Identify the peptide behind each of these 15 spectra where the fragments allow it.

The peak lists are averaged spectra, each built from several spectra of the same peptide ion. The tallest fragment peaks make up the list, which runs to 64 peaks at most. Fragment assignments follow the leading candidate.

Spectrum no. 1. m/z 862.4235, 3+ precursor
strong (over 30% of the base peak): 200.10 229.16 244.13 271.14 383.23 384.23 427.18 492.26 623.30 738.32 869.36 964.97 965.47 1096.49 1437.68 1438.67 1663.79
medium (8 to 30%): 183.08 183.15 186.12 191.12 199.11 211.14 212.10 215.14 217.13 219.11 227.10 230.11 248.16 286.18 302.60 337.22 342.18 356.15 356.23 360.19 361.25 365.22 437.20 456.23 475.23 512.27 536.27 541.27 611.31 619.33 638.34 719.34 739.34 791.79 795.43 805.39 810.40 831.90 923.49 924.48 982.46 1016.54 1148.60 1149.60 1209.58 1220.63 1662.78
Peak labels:
ion	m/z
y4	492.26
y5 +M	623.30
y6 +D	738.32
y7 +M	869.36
y9 +NL	1096.49
y10 +L	1209.58
y12 +PM	1437.68
y12(2+)	719.34
y14 +PQ	1662.78
y14(2+)	831.90
b2 +AQ	200.10
b3 +A	271.14
b4 +L	384.23
b8	810.40
b9 +L	923.49
b11 +PQ	1148.60
y4-17	475.23
b2-17	183.08
a4	356.23
LP-28 internal	183.15
PE-28 internal	199.11
LP internal	211.14
PE internal	227.10
PML internal	342.18
PEE internal	356.15
PEEA internal	427.18
PMLN internal	456.23
b9 isotope	924.48
b11 isotope	1149.60
y12 isotope	1438.67
y14 isotope	1663.79
Shortlist:
- AQALPEEALPQPMLNLMDMPGYR [99%]
PTMs: none
Order taken from the database: A1-Q2, P5-A8, P10-Q11, P12-M13, N15-L16, P20-R23

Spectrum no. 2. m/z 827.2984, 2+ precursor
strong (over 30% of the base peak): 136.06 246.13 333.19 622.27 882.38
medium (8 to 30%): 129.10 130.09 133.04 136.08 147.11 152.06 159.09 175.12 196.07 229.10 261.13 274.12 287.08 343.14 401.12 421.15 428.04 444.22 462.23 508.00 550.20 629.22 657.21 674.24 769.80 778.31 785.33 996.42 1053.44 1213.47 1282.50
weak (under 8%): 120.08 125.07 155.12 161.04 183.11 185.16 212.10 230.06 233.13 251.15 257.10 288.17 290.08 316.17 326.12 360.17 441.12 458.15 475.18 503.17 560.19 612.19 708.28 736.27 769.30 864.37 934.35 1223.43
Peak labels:
ion	m/z
y1 +K	147.11
y2 +W	333.19
y3 +E	462.23
y4 +C[Carbamidomethyl]	622.27
y5 +Y	785.33
y6 +P	882.38
y7 +N	996.42
y8 +G	1053.44
y9 +C[Carbamidomethyl]	1213.47
b2 +C[Carbamidomethyl]L	274.12
b3 +S[Phospho]	441.12
y1-18	129.10
y1-17	130.09
y2-17	316.17
y3-18	444.22
y6-18	864.37
y10-98	1282.50
b3-98	343.14
b4-98	503.17
b5-98	560.19
b6-98	674.24
b8-98	934.35
b10-98	1223.43
a1	133.04
a2	246.13
prec-98(2+)	778.31
NP internal	212.10
PY-28 internal	233.13
PY internal	261.13
C[Carbamidomethyl]E internal	290.08
PYC[Carbamidomethyl] internal	421.15
PYC[Carbamidomethyl]E internal	550.20
PYC[Carbamidomethyl]EW internal	736.27
immonium Y	136.08
immonium W	159.09
Shortlist:
- C[Carbamidomethyl]LS[Phospho]C[Carbamidomethyl]GNPYC[Carbamidomethyl]EWK [99%]
PTMs: carbamidomethylation on C1, phosphorylation on S3, carbamidomethylation on C4 and carbamidomethylation on C9
Order taken from the database: C1-L2

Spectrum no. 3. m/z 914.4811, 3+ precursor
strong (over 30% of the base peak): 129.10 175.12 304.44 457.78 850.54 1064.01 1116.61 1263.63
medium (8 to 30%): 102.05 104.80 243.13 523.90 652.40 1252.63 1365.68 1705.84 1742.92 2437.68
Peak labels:
ion	m/z
y1 +R	175.12
y8(2+)	457.78
y10 +SD	1116.61
y11 +M[Oxidation]	1263.63
b6	652.40
b12	1252.63
y8-64	850.54
immonium E	102.05
Shortlist:
- DLKPVVEMGPDALIM[Oxidation]SDPGLIM[Oxidation]LVR [90%]
PTMs: oxidation on M15 and oxidation on M22
Order taken from the database: D1-V6, E7-A12, S16-D17, P18-V24

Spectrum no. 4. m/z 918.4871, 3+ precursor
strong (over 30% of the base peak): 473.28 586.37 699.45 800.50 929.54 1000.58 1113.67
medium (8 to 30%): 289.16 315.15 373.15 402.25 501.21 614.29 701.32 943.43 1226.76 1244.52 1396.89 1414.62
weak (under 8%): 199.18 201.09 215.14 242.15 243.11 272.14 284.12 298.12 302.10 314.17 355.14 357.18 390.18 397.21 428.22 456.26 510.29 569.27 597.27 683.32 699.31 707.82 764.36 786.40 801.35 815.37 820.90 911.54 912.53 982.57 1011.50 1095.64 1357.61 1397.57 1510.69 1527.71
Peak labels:
ion	m/z
y2 +NR	289.16
y3 +L	402.25
y4 +A	473.28
y5 +I	586.37
y6 +L	699.45
y7 +T	800.50
y8 +E	929.54
y9 +A	1000.58
y10 +L	1113.67
y11 +L	1226.76
b3 +DAW	373.15
b4 +Q	501.21
b5 +L	614.29
b6 +S	701.32
b7 +N	815.37
b8 +Q	943.43
b11 +N[Deamidated]GE	1244.52
b12 +I	1357.61
b13 +G	1414.62
b14 +L	1527.71
y2-17	272.14
y4-17	456.26
y8-18	911.54
y8-17	912.53
y9-18	982.57
y10-18	1095.64
b3-18	355.14
b5-17	597.27
b6-18	683.32
b14-17	1510.69
AE internal	201.09
TL internal	215.14
QL internal	242.15
NQ internal	243.11
N[Deamidated]GE internal	302.10
LAE internal	314.17
WQ internal	315.15
GEIG internal	357.18
Shortlist:
- DAWQLSNQN[Deamidated]GEIGLLLAETLIALNR [99%]
PTMs: deamidation on N9
Order taken from the database: D1-W3, N9-E11, N24-R25

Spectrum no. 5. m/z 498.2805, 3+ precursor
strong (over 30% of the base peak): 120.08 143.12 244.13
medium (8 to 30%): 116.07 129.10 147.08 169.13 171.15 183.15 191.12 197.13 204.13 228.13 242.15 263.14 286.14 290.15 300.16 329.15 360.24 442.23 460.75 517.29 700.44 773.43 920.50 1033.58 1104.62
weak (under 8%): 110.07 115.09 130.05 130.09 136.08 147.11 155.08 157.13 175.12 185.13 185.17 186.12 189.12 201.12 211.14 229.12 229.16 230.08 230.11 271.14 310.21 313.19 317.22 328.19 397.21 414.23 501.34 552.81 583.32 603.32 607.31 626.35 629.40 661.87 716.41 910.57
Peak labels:
ion	m/z
y1 +K	147.11
y2 +G	204.13
y3 +R	360.24
y5 +QD	603.32
y6 +L	716.41
y7 +G	773.43
y8 +F	920.50
y8(2+)	460.75
y9 +L	1033.58
y9(2+)	517.29
y10 +A	1104.62
y10(2+)	552.81
y11(2+) +F	626.35
y12(2+) +A	661.87
b3 +AVA	242.15
y1-18	129.10
y1-17	130.09
y2-18	186.12
a2	143.12
AL-28 internal	157.13
AL internal	185.13
AFA internal	290.15
immonium F	120.08
Shortlist:
- AVAFALFGLQDRGK [99%]
PTMs: none
Order taken from the database: A1-V2, Q10-D11

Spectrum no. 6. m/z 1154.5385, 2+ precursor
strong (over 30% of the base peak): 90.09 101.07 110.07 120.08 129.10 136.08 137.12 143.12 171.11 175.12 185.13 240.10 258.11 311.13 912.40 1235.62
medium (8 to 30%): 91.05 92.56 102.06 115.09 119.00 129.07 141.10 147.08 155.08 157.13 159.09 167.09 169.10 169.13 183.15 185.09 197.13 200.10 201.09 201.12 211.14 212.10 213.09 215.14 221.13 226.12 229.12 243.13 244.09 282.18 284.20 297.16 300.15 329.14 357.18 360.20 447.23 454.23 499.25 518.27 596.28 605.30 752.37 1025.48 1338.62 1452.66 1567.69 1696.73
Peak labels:
ion	m/z
y1 +R	175.12
y4 +GGA	360.20
y5 +S	447.23
y6 +A	518.27
y7 +S	605.30
y8 +F	752.37
y9 +C[Carbamidomethyl]	912.40
y10 +I	1025.48
y12 +PL	1235.62
y13 +C	1338.62
y14 +N	1452.66
y15 +D	1567.69
y16 +E	1696.73
b2 +AV	171.11
b3 +E	300.15
b5 +QA	499.25
a2	143.12
EQA-18 internal	311.13
EQA internal	329.14
VEQ internal	357.18
immonium Q	101.07
immonium E	102.06
immonium F	120.08
Shortlist:
- AVEQALEDNCPLIC[Carbamidomethyl]FSASGGAR [99%]
PTMs: carbamidomethylation on C14
Order taken from the database: A1-V2, Q4-A5, P11-L12, G19-A21

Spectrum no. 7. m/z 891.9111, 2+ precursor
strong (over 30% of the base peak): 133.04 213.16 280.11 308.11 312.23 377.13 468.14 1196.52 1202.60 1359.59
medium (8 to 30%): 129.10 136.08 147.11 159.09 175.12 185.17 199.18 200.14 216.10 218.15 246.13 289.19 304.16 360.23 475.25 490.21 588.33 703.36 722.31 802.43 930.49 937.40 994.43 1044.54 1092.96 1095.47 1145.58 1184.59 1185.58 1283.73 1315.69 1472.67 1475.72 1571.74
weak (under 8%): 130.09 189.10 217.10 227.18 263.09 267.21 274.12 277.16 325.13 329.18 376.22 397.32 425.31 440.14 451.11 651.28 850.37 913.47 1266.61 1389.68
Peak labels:
ion	m/z
y1 +K	147.11
y2 +A	218.15
y3 +A	289.19
y4 +A	360.23
y5 +D	475.25
y6 +L	588.33
y7 +D	703.36
y8 +V	802.43
y9 +Q	930.49
y10 +N	1044.54
y11 +T	1145.58
y12 +G	1202.60
y13 +I	1315.69
y14 +C[Carbamidomethyl]	1475.72
b2 +C[Carbamidomethyl]F	308.11
b3 +C[Carbamidomethyl]	468.14
y1-18	129.10
y1-17	130.09
y2-18	200.14
y9-17	913.47
y12-18	1184.59
y12-17	1185.58
a1	133.04
a2	280.11
a3	440.14
TN internal	216.10
C[Carbamidomethyl]I-28 internal	246.13
C[Carbamidomethyl]I internal	274.12
Shortlist:
- C[Carbamidomethyl]FC[Carbamidomethyl]IGTNQVDLDAAAK [99%]
PTMs: carbamidomethylation on C1 and carbamidomethylation on C3
Order taken from the database: C1-F2

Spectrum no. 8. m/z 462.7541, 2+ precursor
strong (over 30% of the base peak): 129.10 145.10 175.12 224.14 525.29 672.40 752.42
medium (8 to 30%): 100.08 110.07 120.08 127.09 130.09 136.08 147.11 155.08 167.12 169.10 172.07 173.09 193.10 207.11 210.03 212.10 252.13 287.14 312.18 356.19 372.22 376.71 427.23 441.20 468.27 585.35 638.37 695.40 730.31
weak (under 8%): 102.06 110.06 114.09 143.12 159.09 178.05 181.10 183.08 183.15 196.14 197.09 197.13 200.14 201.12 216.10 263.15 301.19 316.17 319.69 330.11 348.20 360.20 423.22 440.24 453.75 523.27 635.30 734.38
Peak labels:
ion	m/z
y1 +R	175.12
y2 +H	312.18
y4 +GV	468.27
y5 +G	525.29
y5(2+)	263.15
y6 +I	638.37
y6(2+)	319.69
y7 +G	695.40
y7(2+)	348.20
y8 +G	752.42
y8(2+)	376.71
y9(2+) +T	427.23
b2 +AT	173.09
b4 +GG	287.14
b2-18	155.08
b3-18	212.10
a2	145.10
prec-18(2+)	453.75
TGG internal	216.10
immonium H	110.07
Shortlist:
- ATGGIGGVHR [99%]
PTMs: none
Order taken from the database: G7-V8

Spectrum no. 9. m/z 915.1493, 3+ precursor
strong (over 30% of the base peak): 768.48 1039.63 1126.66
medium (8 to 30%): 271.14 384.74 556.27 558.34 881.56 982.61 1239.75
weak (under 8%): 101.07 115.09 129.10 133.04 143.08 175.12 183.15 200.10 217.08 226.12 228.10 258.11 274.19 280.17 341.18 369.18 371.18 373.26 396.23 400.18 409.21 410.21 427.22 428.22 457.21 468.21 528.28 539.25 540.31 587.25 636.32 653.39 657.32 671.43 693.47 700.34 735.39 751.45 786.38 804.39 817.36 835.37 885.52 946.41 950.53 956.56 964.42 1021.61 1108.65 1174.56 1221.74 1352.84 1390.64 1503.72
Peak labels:
ion	m/z
y1 +R	175.12
y2 +V	274.19
y3 +V	373.26
y5 +GQ	558.34
y6 +L	671.43
y7 +P	768.48
y7(2+)	384.74
y8 +L	881.56
y9 +T	982.61
b2 +AQ	200.10
y7-17	751.45
b5-17	468.21
C[Carbamidomethyl]PL internal	371.18
PLGQ internal	396.23
PLSE internal	427.22
PLSEL internal	540.31
PLSELL internal	653.39
immonium Q	101.07
immonium C(cam)	133.04
PLSE internal isotope	428.22
Shortlist:
- AQEGVTFC[Carbamidomethyl]PLSELLSETLPLGQVVR [90%]
PTMs: carbamidomethylation on C8
Order taken from the database: A1-Q2, E3-E16, G21-Q22

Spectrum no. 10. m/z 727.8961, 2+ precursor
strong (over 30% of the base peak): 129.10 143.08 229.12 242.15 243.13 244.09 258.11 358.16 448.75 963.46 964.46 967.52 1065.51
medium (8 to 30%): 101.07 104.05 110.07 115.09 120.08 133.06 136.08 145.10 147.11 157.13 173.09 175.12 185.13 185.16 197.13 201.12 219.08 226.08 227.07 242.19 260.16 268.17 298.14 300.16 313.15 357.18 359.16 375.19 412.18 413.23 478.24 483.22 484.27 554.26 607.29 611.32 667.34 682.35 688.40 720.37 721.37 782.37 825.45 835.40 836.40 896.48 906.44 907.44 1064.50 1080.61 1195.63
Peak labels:
ion	m/z
y2 +QL	260.16
y3 +D	375.19
b2 +AT	173.09
b8	825.45
b8(2+)	413.23
b9 +A	896.48
b9(2+)	448.75
b10 +A	967.52
b10(2+)	484.27
b11 +L	1080.61
b12 +D	1195.63
y2-18	242.15
y2-17	243.13
y3-18	357.18
y3-17	358.16
b3-18	268.17
a2	145.10
ALD internal	300.16
PEGQ internal	412.18
PEGQA internal	483.22
PEGQAA internal	554.26
immonium Q	101.07
y3-17 isotope	359.16
Shortlist:
- ATLKPEGQAALDQL [90%]
PTMs: none
Order taken from the database: A1-T2, L3-Q8, Q13-L14

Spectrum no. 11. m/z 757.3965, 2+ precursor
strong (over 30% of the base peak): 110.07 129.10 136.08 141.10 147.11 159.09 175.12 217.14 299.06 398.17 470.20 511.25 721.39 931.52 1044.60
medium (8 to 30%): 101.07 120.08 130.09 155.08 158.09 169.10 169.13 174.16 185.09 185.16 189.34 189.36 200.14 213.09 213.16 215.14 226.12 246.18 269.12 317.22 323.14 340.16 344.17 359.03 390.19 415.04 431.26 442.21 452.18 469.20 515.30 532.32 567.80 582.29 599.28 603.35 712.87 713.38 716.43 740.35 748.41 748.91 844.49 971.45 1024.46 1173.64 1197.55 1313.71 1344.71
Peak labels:
ion	m/z
y1 +K	147.11
y2 +V	246.18
y3 +A	317.22
y4 +N	431.26
y6 +TA	603.35
y7 +L	716.43
y8 +Q	844.49
y9 +S	931.52
y10 +L	1044.60
y11 +E	1173.64
b2 +AP	169.10
b3 +G	226.12
y1-18	129.10
y1-17	130.09
y14-18(2+)	712.87
b4-18	323.14
b5-18	452.18
a2	141.10
immonium Q	101.07
y14-18(2+) isotope	713.38
Shortlist:
- APGN[Deamidated]ELSQLTANAVK [99%]
PTMs: deamidation on N4
Order taken from the database: A1-P2, T10-A11

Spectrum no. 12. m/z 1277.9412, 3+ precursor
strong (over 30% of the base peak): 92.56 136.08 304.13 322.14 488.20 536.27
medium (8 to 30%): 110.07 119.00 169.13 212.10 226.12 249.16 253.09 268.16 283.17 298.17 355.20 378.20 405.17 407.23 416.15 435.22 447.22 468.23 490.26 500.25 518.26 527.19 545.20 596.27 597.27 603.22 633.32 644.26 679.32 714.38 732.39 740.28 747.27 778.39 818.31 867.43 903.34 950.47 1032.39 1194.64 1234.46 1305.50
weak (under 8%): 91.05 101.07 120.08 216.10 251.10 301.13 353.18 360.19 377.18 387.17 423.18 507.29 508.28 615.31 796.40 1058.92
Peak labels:
ion	m/z
y4	488.20
y5 +D	603.22
y6 +H	740.28
y7 +Y	903.34
y8 +E	1032.39
y10 +CV	1234.46
y11 +A	1305.50
b3 +ASY	322.14
b4 +I	435.22
b5 +T	536.27
b6 +P	633.32
b7 +V	732.39
b3-18	304.13
b5-18	518.26
b6-18	615.31
b7-18	714.38
a4	407.23
a5	508.28
PGG internal	212.10
NT internal	216.10
PQ internal	226.12
SY internal	251.10
HD internal	253.09
TPV internal	298.17
YH internal	301.13
YIT-18 internal	360.19
YIT internal	378.20
YHD internal	416.15
PVPGGV internal	507.29
EYHD internal	545.20
immonium Q	101.07
immonium H	110.07
immonium Y	136.08
Shortlist:
- ASYITPVPGGVGPM[Oxidation]TVATLIENTLQACVEYHDPQDE [90%]
PTMs: oxidation on M14
Order taken from the database: A1-Y3, P8-Q25, C27-V28, P33-E36

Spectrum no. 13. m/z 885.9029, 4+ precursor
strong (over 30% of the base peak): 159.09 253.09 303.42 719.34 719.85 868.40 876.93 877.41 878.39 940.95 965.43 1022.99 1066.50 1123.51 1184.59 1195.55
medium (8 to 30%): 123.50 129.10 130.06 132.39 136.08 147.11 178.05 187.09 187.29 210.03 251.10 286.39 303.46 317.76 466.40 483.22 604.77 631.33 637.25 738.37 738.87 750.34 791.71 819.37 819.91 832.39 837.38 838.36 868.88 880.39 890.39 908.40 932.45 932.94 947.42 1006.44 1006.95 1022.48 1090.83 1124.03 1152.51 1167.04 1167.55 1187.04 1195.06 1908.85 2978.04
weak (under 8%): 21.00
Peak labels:
ion	m/z
y11(2+)	631.33
y13(2+) +DV	738.37
y14(2+) +Y	819.91
y15(2+) +N	876.93
y16(2+) +Q	940.95
y17(2+) +Y	1022.48
y19(2+) +N[Deamidated]S	1123.51
y20(2+) +S	1167.04
y21(2+) +G	1195.55
y23(3+) +GW	878.39
b2 +DH	253.09
b6	637.25
b7 +I	750.34
b8 +S	837.38
b9 +A	908.40
b10 +G	965.43
b10(2+)	483.22
b12(2+) +WG	604.77
y15-17(2+)	868.40
y16-17(2+)	932.45
y21-17(2+)	1187.04
b8-18	819.37
b9-18	890.39
b10-18	947.42
SY internal	251.10
immonium Y	136.08
immonium W	159.09
y13(2+) isotope	738.87
y16-17(2+) isotope	932.94
y17(2+) isotope	1022.99
y19(2+) isotope	1124.03
y20(2+) isotope	1167.55
Shortlist:
- DHPGTEISAGWGSN[Deamidated]SYQNYDVSTQQQLGDKTR [50%]
- DHPGTEISAGWGSNSYQN[Deamidated]YDVSTQQQLGDKTR [40%]
These differ only in where the modification sits.

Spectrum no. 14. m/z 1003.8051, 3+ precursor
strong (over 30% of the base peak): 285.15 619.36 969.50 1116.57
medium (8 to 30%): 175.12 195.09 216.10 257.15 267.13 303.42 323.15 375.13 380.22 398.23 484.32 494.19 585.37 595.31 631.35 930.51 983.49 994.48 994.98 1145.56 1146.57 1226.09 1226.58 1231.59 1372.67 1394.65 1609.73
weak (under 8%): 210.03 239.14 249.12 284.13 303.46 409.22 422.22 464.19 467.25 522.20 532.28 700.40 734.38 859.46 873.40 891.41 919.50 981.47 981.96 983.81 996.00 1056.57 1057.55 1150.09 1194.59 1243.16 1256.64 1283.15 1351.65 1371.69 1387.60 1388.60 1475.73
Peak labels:
ion	m/z
y1 +R	175.12
y5	532.28
y6 +V	631.35
y8 +DI	859.46
y9 +A	930.51
y10 +W	1116.57
y23(2+)	1226.09
y23(2+) isotope	1226.58
Shortlist:
- DDAGSLGGYM[Oxidation]NLTHTSSGLWADIVAQGTR [90%]
PTMs: oxidation on M10
Order taken from the database: D1-L6, G7-L19, D22-I23, A25-T28

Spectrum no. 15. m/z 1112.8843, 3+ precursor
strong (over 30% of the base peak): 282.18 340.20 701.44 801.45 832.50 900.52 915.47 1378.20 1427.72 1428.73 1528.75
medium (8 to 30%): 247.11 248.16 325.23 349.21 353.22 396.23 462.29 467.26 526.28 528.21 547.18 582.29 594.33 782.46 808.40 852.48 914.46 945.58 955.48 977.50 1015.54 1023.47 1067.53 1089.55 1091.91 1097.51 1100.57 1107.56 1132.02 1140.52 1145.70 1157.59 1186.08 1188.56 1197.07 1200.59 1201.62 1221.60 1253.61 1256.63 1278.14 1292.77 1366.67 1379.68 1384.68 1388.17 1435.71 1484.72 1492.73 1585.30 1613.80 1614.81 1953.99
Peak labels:
ion	m/z
y2 +TK	248.16
y3 +T	349.21
y4 +L	462.29
y8	801.45
y9 +V	900.52
y10 +D	1015.54
y11 +W	1201.62
y13 +PE	1427.72
y14 +W	1613.80
y17 +PN[Deamidated]K	1953.99
y17(2+)	977.50
y22(2+)	1256.63
y25(2+) +GSV	1378.20
y26(2+) +N[Deamidated]	1435.71
y27(2+) +N	1492.73
b3 +APL	282.18
b4 +A	353.22
b5 +N	467.26
b6 +N[Deamidated]	582.29
b11	1067.53
b18(2+)	955.48
b14-17	1366.67
a4	325.23
PLAN internal	396.23
PEWD internal	528.21
y13 isotope	1428.73
y14 isotope	1614.81
Shortlist:
- APLANN[Deamidated]GSVLEQSTPN[Deamidated]KWPEWDVPGGQLTTK [98%]
PTMs: deamidation on N6 and deamidation on N16
Order taken from the database: A1-L3, G7-V9, L10-E11, Q12-T14, P15-K17, P19-E20, P24-Q27, T30-K31

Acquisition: Source species: Escherichia coli. The spectra were recorded with HCD fragmentation.